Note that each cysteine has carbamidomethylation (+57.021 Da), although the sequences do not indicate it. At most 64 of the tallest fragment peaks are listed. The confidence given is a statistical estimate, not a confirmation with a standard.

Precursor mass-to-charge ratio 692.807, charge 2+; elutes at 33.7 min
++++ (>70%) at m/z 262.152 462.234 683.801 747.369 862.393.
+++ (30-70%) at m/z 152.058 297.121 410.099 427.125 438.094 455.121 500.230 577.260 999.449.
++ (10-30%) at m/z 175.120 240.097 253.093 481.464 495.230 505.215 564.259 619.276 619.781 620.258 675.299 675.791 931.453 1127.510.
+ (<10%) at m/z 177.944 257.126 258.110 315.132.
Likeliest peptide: EQGAHDGIDAESR
Confidence in the match: uncertain, 50%
Alternatives: EQGAHDGLDAESR [uncertain, 50%]
I/L variants: identical fragment masses.
Explained peaks, taking the likeliest candidate:
| m/z | ion |
|---|---|
| 175.120 | y1+ |
| 240.097 | b2-H2O+ |
| 253.093 | int(HD) |
| 257.126 | int(QGA) |
| 258.110 | b2+ |
| 262.152 | y2+ |
| 297.121 | b3-H2O+ |
| 315.132 | b3+ |
| 462.234 | y4+ |
| 500.230 | y9++ |
| 505.215 | b5-H2O+ |
| 564.259 | y11++ |
| 577.260 | y5+ |
| 619.781 | y12-NH3++ |
| 683.801 | precursor-H2O++ |
| 747.369 | y7+ |
| 862.393 | y8+ |
| 999.449 | y9+ |
| 1127.510 | y11+ |

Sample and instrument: The study covers Alteromonas macleodii and Ruegeria pomeroyi DSS-3. Sample details: strain: DSS-3; material: cells; medium: acetate. Digestion enzyme: trypsin. Recorded on Orbitrap Fusion.